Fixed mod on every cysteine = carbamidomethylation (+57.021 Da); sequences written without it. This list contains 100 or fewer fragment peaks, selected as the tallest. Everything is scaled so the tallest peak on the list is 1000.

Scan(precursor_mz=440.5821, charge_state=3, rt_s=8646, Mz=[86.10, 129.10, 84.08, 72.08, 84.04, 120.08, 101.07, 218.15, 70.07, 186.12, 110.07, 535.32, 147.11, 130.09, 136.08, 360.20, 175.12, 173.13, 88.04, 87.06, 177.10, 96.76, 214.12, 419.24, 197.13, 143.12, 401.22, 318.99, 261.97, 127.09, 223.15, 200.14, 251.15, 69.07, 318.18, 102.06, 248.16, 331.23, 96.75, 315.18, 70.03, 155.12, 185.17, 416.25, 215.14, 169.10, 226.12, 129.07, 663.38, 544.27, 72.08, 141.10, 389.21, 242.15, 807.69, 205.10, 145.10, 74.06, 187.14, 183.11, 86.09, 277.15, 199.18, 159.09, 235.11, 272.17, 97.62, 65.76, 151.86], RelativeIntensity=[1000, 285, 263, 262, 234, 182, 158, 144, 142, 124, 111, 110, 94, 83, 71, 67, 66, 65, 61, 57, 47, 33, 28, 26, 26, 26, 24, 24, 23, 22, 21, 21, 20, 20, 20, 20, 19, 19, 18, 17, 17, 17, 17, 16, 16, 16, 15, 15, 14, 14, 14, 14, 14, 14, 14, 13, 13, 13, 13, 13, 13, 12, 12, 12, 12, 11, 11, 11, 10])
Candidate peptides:
#1 NVKDSLQGFIAK 0.99
PTMs: none
Mass error: -0.0 ppm
Matched intensity: 73%
From protein: Oligomycin sensitivity conferral protein (TRIADDRAFT_63937, B3RXR9)
Protein positions: 166-177
Measured neutral mass: 1318.724 Da
Residues whose order the peaks leave open: N1-V2, K3-S5, G8-F9
Labelled peaks:
* 72.08 = imm. V
* 74.06 = y1(2+)
* 84.04 = imm. Q-17
* 84.08 = imm. K-17
* 86.10 = imm. L/I
* 87.06 = a1
* 88.04 = imm. D
* 101.07 = imm. Q
* 120.08 = imm. F
* 129.10 = y1-18
* 130.09 = y1-17
* 147.11 = y1
* 177.10 = internal GF-28
* 186.12 = a2
* 200.14 = y2-18
* 205.10 = internal GF
* 214.12 = b2
* 218.15 = y2
* 242.15 = internal LQ
* 318.18 = internal GFI
* 331.23 = y3
* 535.32 = y5
* 544.27 = b5
* 663.38 = y6

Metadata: The sample was prepared from Trichoplax sp. H2. The protease used was trypsin. The fragmentation method was HCD, and the measurements were made on Q Exactive.